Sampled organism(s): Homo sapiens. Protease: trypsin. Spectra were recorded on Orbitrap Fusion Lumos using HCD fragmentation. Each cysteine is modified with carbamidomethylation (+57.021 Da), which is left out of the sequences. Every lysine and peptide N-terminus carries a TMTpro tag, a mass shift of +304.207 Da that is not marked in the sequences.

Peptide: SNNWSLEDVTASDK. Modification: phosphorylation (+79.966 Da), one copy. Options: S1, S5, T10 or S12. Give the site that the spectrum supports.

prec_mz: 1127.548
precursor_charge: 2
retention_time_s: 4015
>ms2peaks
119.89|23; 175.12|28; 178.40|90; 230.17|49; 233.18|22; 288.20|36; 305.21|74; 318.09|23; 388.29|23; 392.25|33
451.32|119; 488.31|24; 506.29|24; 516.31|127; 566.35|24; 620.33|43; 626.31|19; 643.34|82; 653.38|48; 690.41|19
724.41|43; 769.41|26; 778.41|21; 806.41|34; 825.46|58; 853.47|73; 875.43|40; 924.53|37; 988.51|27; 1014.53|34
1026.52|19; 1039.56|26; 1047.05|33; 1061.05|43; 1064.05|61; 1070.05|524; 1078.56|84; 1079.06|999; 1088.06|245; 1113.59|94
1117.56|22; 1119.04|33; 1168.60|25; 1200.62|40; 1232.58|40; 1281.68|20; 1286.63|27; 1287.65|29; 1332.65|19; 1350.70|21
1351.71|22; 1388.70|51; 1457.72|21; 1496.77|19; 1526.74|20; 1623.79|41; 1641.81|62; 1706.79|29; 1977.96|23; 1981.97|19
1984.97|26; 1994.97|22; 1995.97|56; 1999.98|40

b1 at 392.25, b3 at 620.33 and b4 at 806.41 will fit S5 but will not fit S1. S5, not T10, is consistent with y5 at 825.46, y6 at 924.53 and y7 at 1039.56. Compatible with y3 at 653.38, y4 at 724.41 and y5 at 825.46: S5. Not compatible: S12. The modification resides on S5; written in full, SNNWS(ph)LEDVTASDK.

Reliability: 99%
Fragment matches:
451.32 → y1 +K
566.35 → y2 +D
653.38 → y3 +S
724.41 → y4 +A
825.46 → y5 +T
924.53 → y6 +V
1039.56 → y7 +D
1168.60 → y8 +E
1281.68 → y9 +L
392.25 → b1 +S
506.29 → b2 +N
620.33 → b3 +N
806.41 → b4 +W
1350.70 → y10-H3PO4
875.43 → b5-H3PO4
988.51 → b6-H3PO4
1117.56 → b7-H3PO4
1232.58 → b8-H3PO4
778.41 → a4
1078.56 → precursor-H3PO4++
1119.04 → precursor-NH3++
305.21 → tag ion
1351.71 → y10-H3PO4 isotope